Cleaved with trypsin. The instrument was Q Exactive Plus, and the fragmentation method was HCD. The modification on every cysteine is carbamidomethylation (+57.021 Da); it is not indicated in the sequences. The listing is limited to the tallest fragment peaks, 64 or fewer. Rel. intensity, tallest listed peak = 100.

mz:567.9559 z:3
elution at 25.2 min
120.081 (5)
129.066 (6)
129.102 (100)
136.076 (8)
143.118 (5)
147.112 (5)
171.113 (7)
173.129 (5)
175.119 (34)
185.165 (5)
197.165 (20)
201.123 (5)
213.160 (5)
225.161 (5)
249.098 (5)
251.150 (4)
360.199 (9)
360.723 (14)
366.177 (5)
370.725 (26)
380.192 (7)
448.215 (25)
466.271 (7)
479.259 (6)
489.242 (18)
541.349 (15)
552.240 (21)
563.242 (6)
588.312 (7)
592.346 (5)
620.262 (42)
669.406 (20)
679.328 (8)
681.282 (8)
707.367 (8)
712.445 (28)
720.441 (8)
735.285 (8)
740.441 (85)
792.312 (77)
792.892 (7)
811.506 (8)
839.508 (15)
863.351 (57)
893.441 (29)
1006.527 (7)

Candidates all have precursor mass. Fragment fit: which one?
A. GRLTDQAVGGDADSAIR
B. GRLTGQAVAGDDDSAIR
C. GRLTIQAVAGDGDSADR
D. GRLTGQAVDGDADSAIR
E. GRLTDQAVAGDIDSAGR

Candidate C, GRLTIQAVAGDGDSADR. Tally of matched b and y ions: 1 for A, 1 for B, 12 for C, 1 for D and 1 for E.

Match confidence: 99%
Peak identities: int AG (129.066); int AV-CO (143.118); int AV (171.113); y1 (175.119); b7++ (370.725); y4 (448.215); b5 (541.349); y5 (563.242); y6 (620.262); b6 (669.406); y14-H2O++ (679.328); a7 (712.445); y7 (735.285); b7 (740.441); y8 (792.312); b8 (839.508); y9 (863.351)